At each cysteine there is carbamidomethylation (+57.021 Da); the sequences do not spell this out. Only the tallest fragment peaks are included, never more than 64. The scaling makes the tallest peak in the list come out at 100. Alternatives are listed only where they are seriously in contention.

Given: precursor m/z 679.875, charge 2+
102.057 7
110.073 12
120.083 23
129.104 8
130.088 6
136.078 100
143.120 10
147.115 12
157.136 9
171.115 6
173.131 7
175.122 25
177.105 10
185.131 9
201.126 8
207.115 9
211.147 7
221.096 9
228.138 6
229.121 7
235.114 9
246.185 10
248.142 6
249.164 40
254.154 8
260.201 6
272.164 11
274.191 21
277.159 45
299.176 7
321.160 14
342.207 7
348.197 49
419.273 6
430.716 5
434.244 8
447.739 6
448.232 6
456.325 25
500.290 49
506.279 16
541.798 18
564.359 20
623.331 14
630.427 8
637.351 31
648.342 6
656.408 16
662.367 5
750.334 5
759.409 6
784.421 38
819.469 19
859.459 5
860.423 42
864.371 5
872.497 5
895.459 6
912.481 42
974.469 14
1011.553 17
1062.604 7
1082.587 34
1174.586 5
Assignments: y1 (175.122); y2 (274.191); y4 (500.290); y5 (637.351); y6 (784.421); y7 (912.481); y8 (1011.553); y8 2+ (506.279); y9 (1082.587); y9 2+ (541.798); y10 2+ (623.331); b2 (277.159); b3 (348.197); b7 (859.459); y7-NH3 (895.459); y7-H2O 2+ (447.739); y7-NH3 2+ (448.232); a2 (249.164); int. AV-CO (143.120); int. AV (171.115); int. EV-CO (201.126); int. VQ (228.138); int. EV (229.121); int. AVQ (299.176); imm. E (102.057); imm. H (110.073); imm. F (120.083); imm. Y (136.078)
Top candidate: IYAVQFHPEVR
Certainty: confident
Could also be: none
PTMs: none
Molecular formula: C64H95N17O16
Monoisotopic mass: 1357.7143 Da
Backbone bonds with an ion: 9 of 10
Protein: GMP synthase [glutamine-hydrolyzing] (guaA, A0A1D2LS55)
Location: 164-174
Order not fixed by the main ion series: P8-E9

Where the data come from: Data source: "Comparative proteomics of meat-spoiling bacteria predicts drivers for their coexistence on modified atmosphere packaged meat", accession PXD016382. Protease: trypsin. Peptides were fragmented with HCD and the spectra were recorded on Q Exactive HF-X.